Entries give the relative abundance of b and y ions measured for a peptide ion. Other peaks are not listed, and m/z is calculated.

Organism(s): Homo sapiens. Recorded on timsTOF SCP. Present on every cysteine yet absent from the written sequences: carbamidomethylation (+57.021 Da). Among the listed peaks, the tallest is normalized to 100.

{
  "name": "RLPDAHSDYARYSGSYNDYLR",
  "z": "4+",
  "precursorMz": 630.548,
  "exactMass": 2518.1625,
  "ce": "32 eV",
  "mz": [270.192, 288.203, 345.688, 367.245, 389.204, 446.717, 451.266, 482.272, 553.309, 563.767, 566.293, 680.336, 690.368, 697.328, 732.847, 795.376, 814.379, 838.892, 843.400, 871.892, 915.408, 920.424, 1074.485, 1237.548],
  "intensity": [8, 12, 17, 16, 12, 17, 39, 100, 47, 5, 10, 26, 9, 9, 12, 6, 5, 10, 9, 9, 18, 15, 12, 2],
  "label": ["b2+", "y2+", "b6++", "b3+", "b7++", "b8++", "y3+", "b4+", "b5+", "b10++", "y4+", "y5+", "b6+", "y11++", "y12++", "b14++", "y13++", "b15++", "y6+", "y14++", "y15++", "b16++", "y9+", "y10+"]
}

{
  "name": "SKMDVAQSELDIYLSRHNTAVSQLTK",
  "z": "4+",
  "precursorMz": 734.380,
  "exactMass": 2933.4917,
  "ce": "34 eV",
  "mz": [216.134, 248.160, 316.657, 347.175, 361.245, 380.687, 424.203, 462.202, 488.724, 489.303, 545.266, 561.270, 576.335, 602.779, 627.849, 632.307, 671.365, 675.404, 727.907, 740.853, 746.441, 760.366, 809.439, 847.398, 847.488, 865.981, 918.962, 923.495, 961.531, 976.440, 980.037, 1044.558, 1089.525, 1204.551],
  "intensity": [90, 8, 51, 55, 41, 83, 28, 81, 46, 27, 63, 54, 47, 45, 44, 85, 100, 19, 58, 47, 31, 44, 19, 28, 53, 41, 32, 41, 35, 32, 35, 57, 51, 41],
  "label": ["b2+", "y2+", "b6++", "b3+", "y3+", "b7++", "b8++", "b4+", "b9++", "y4+", "b10++", "b5+", "y5+", "b11++", "y11++", "b6+", "y12++", "y6+", "y13++", "b13++", "y7+", "b7+", "y14++", "b8+", "y8+", "y15++", "b16++", "y16++", "y9+", "b9+", "y17++", "y18++", "b10+", "b11+"]
}

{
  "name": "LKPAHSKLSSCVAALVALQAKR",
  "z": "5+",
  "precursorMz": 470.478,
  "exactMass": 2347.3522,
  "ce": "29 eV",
  "mz": [242.186, 303.214, 374.251, 393.253, 438.277, 485.314, 502.310, 605.324, 615.394, 634.367, 650.382, 654.858, 686.431, 762.462, 785.499, 875.546, 898.583],
  "intensity": [47, 34, 29, 38, 6, 51, 51, 19, 54, 24, 18, 30, 100, 14, 29, 17, 13],
  "label": ["b2+", "y2+", "y3+", "y7++", "b8++", "y9++", "y4+", "b11++", "y5+", "b6+", "y12++", "b12++", "y6+", "b7+", "y7+", "b8+", "y8+"]
}

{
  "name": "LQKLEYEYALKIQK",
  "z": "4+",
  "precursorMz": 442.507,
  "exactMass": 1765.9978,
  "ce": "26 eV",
  "mz": [275.171, 388.255, 432.271, 516.350, 569.793, 578.324, 612.372, 700.472, 992.578],
  "intensity": [72, 76, 78, 51, 100, 69, 52, 80, 36],
  "label": ["y2+", "y3+", "y7++", "y4+", "b9++", "y9++", "b5+", "y6+", "y8+"]
}

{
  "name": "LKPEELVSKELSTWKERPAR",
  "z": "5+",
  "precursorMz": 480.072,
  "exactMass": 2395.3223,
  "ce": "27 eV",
  "mz": [314.680, 343.209, 378.727, 405.242, 468.282, 471.767, 499.310, 522.291, 565.807, 577.327, 597.324, 622.349, 628.353, 686.870, 750.918, 794.434, 843.968],
  "intensity": [58, 53, 100, 9, 33, 65, 43, 42, 65, 68, 29, 71, 44, 73, 64, 49, 72],
  "label": ["y5++", "y3+", "y6++", "b7++", "b4+", "y7++", "y4+", "y8++", "y9++", "b10++", "b5+", "y10++", "y5+", "y11++", "y12++", "y13++", "y14++"]
}

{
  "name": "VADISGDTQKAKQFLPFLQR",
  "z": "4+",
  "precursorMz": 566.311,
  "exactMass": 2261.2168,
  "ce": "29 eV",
  "mz": [286.140, 330.695, 416.262, 563.330, 624.367, 660.383, 671.852, 688.414, 773.467, 850.454, 932.507, 1046.563, 1048.594],
  "intensity": [67, 8, 58, 38, 59, 100, 33, 34, 55, 8, 28, 39, 58],
  "label": ["b3+", "y5++", "y3+", "y4+", "y10++", "y5+", "b13++", "y11++", "y6+", "b16++", "y16++", "y18++", "y8+"]
}

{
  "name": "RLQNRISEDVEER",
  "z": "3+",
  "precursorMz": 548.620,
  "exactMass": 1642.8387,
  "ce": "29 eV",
  "mz": [270.192, 304.162, 334.701, 391.243, 398.251, 433.204, 499.281, 512.294, 532.273, 556.794, 566.783, 606.328, 647.299, 670.849, 687.834, 735.371, 744.376, 776.342, 863.374],
  "intensity": [42, 47, 40, 35, 26, 42, 34, 49, 45, 100, 40, 30, 47, 61, 16, 27, 33, 30, 36],
  "label": ["b2+", "y2+", "b5++", "b6++", "b3+", "y3+", "b8++", "b4+", "y4+", "b9++", "y9++", "b10++", "y5+", "b11++", "y11++", "b12++", "y12++", "y6+", "y7+"]
}

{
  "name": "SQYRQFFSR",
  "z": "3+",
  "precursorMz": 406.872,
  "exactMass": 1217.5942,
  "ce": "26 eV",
  "mz": [216.098, 262.151, 409.219, 420.727, 502.259, 556.288, 566.288, 663.321, 684.346],
  "intensity": [24, 25, 24, 31, 100, 10, 52, 18, 34],
  "label": ["b2+", "y2+", "y3+", "y6++", "y7++", "y4+", "y8++", "b5+", "y5+"]
}